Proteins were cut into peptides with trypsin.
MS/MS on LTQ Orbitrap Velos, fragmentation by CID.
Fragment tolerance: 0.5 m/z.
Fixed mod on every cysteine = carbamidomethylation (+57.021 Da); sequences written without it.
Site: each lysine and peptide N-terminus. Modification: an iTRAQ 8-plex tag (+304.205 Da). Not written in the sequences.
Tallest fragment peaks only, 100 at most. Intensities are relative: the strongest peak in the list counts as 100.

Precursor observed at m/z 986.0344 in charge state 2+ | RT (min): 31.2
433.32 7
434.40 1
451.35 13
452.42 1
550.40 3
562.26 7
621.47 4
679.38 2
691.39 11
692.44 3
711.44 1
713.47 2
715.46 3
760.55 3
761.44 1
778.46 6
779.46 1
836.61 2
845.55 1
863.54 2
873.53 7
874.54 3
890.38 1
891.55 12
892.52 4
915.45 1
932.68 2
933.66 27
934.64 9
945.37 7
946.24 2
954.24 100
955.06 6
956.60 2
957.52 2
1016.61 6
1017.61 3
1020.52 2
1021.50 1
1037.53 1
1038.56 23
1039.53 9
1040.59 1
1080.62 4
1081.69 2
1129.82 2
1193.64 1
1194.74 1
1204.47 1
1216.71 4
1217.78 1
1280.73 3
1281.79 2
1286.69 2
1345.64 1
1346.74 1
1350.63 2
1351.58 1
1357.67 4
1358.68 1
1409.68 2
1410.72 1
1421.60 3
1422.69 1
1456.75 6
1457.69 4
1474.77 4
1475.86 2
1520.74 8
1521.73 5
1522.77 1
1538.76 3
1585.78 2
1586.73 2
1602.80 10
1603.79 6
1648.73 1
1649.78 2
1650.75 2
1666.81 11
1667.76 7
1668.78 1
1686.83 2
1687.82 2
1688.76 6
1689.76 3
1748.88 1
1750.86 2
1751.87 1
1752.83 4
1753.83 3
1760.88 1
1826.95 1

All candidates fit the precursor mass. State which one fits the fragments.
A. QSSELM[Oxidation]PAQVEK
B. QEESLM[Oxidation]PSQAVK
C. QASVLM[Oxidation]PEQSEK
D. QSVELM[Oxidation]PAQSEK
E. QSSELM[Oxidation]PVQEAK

Answer: B
Number of matched b and y ions: 6 for A, 19 for B, 6 for C, 4 for D and 6 for E.

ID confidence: secure, 99%
Explained peaks: y1 at 451.35, y1 13C at 452.42, y2 at 550.40, b2 at 562.26, y3 at 621.47, b3 at 691.39, b3 13C at 692.44, b4-H2O at 760.55, b4 at 778.46, b4 13C at 779.46, y5 at 836.61, b5-H2O at 873.53, b5 at 891.55, b5 13C at 892.52, y6 at 933.66, y6 13C at 934.64, b6 at 1038.56, b6 13C at 1039.53, y7 at 1080.62, y7 13C at 1081.69, y9 at 1280.73, y9 13C at 1281.79, b9 at 1350.63, b9 13C at 1351.58, b10 at 1421.60, b10 13C at 1422.69, b11 at 1520.74, y11 at 1538.76